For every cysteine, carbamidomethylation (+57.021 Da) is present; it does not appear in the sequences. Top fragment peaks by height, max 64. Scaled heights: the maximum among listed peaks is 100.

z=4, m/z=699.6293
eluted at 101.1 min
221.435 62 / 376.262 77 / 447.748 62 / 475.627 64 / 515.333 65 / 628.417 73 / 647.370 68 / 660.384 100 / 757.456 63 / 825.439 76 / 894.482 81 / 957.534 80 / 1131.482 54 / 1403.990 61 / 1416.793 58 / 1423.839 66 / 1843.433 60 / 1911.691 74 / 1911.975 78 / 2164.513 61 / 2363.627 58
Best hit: GHAAPILYAVWAEAGFLAEAELLNLR
P(correct): 0.90
Modifications: none | Chemical formula: C131H199N33O35 | Mass error: +2.7 ppm | Backbone bonds with an ion: 7 of 25 | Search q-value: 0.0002 | Protein match: Transketolase (TKT, P29401)
Marked peaks: 447.748 b9 2+, 515.333 y4, 628.417 y5, 660.384 b7, 757.456 y6, 894.482 b9, 957.534 y8, 1416.793 y13

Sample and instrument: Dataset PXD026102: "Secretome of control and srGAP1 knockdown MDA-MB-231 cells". Taxonomy: Homo sapiens. Experimental condition: strain: MDA-MB-231; material: conditioned medium (secretome); health: breast cancer; time: 48 h conditioning. Cleaved with trypsin. What were the spectra measured on? Q Exactive HF.